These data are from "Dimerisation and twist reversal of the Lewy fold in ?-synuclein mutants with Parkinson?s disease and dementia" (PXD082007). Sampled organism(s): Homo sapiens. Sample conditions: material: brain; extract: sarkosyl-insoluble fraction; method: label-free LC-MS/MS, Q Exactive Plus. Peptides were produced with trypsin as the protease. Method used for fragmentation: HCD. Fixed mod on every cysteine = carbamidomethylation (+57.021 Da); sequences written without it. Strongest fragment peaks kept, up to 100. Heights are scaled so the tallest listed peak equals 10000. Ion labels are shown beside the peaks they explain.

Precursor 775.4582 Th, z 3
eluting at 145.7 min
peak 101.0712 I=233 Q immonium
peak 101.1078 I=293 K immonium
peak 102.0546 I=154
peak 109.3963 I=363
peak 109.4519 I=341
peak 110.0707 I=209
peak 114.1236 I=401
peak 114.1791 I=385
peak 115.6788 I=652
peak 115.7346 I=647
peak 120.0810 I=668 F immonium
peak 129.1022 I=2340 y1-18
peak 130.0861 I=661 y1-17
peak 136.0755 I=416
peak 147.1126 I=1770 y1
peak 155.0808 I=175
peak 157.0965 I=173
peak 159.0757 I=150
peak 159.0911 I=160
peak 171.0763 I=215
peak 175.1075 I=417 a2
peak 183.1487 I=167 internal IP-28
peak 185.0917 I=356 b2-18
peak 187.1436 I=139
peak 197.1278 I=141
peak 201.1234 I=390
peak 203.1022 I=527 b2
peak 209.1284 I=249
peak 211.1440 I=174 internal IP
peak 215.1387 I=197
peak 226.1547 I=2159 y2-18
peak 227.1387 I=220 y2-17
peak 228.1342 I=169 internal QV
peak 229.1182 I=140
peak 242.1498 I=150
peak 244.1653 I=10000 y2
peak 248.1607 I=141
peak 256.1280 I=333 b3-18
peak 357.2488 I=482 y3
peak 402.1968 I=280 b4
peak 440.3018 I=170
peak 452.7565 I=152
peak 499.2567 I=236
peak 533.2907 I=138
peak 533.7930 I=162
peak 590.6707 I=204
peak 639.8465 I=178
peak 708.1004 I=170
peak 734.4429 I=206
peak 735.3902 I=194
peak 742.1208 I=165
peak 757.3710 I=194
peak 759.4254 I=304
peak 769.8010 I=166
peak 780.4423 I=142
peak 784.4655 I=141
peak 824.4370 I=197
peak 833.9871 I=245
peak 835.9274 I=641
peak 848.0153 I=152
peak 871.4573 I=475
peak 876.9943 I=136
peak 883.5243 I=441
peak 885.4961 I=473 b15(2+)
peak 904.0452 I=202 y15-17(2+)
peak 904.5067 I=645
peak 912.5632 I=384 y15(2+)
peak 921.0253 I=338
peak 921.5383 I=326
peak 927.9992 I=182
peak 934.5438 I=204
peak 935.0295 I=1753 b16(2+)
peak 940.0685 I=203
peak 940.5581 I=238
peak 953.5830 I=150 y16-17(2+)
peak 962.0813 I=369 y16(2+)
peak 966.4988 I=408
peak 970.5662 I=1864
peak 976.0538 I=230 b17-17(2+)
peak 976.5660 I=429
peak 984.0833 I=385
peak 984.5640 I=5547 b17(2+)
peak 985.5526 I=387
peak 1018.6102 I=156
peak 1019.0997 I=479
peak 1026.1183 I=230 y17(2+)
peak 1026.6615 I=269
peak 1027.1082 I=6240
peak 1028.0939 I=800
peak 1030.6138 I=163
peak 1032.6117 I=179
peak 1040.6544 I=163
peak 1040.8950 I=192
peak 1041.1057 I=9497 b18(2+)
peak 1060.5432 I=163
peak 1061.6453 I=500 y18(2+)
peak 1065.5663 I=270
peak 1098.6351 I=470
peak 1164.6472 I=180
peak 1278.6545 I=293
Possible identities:
1. TTAQVLIRFPMQRNLVVIPK (prob. 0.99)
Molecular formula: C106H182N30O26S
Monoisotopic mass: 2323.3562 Da
Precursor mass error: -1.5 ppm
Matched intensity: 60%
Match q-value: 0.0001
Protein: Aldo-keto reductase family 1 member B1 (AKR1B1, P15121)
Location: 244-263
Species: Homo sapiens
Observed mass: 2323.353 Da
Order taken from the database: L6-L15